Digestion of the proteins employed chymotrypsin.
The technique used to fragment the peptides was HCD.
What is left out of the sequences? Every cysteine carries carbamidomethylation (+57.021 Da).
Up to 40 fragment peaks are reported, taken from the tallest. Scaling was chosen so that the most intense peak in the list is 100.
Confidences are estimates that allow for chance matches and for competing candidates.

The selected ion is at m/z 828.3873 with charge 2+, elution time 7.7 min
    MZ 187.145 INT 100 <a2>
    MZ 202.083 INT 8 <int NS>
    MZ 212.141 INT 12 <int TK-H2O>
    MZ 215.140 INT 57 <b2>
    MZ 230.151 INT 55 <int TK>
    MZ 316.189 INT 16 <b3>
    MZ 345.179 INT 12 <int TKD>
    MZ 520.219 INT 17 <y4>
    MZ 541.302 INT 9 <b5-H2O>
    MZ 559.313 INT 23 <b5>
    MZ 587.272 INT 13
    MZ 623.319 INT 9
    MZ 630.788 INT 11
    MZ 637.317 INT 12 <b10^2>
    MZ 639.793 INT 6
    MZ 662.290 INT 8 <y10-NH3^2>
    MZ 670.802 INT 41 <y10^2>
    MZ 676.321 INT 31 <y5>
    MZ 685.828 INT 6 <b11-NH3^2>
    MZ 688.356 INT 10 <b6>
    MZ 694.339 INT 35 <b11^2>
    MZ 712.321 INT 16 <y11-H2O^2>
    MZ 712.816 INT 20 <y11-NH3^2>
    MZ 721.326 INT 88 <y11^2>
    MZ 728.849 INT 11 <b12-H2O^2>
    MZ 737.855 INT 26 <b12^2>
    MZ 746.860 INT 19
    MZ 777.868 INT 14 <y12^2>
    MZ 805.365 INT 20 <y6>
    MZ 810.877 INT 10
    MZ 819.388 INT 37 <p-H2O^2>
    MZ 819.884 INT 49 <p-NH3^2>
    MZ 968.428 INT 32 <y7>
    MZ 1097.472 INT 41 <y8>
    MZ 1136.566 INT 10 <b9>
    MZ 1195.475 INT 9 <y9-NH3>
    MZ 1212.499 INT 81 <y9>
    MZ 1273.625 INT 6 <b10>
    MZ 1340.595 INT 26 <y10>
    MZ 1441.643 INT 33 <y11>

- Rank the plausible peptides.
  TLTKDEYERHNSY
Reliability: firm